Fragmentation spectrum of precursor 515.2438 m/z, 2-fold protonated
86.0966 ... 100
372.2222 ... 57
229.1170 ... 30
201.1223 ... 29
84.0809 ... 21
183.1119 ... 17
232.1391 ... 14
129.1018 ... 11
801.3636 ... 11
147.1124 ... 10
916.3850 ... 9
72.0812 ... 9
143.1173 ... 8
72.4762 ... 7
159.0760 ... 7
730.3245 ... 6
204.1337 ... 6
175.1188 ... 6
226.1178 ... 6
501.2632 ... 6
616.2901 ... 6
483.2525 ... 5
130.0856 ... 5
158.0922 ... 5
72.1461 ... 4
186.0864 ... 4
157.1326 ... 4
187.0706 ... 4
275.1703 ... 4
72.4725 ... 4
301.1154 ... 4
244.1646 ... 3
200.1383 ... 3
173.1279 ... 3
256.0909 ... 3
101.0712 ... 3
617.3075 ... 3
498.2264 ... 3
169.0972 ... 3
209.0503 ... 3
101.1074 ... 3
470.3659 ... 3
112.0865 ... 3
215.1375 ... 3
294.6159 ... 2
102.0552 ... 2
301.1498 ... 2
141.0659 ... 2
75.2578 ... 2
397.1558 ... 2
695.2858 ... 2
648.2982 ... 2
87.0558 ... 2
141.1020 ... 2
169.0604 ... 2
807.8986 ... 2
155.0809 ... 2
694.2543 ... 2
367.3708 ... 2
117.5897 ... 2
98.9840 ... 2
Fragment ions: y1 147.1124; y3 275.1703; y4 372.2222; y5 501.2632; y6 616.2901; y7 730.3245; y8 801.3636; y9 916.3850; b2 229.1170; y1-H2O 129.1018; y1-NH3 130.0856; y2-H2O 200.1383; y5-H2O 483.2525; a2 201.1223; int PG 155.0809; int AN-CO 158.0922; int DA-CO 159.0760; int AN 186.0864; int DA 187.0706; int PGA 226.1178; immonium K-NH3 84.0809; immonium L/I 86.0966; immonium N 87.0558; immonium K 101.1074; immonium E 102.0552
Proposed peptide: LDANDEPGAK
Confidence: almost certain
Modified residues: none
Molecular formula: C42H68N12O18
Monoisotopic mass: 1028.4775 Da
Mass error: -4.3 ppm
Share of listed intensity explained: 71%
Cleavages seen: 8 of 9
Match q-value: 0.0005
Protein's organism: Nitrospira moscoviensis
Residues whose order the peaks leave open: G8-A9

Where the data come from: Sample origin: Nitrospira moscoviensis. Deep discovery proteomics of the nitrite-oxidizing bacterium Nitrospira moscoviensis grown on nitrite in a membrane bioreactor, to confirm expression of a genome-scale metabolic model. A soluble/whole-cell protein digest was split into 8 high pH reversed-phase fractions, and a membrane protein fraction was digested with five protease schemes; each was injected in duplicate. Cleaved with trypsin. MS used: Q Exactive.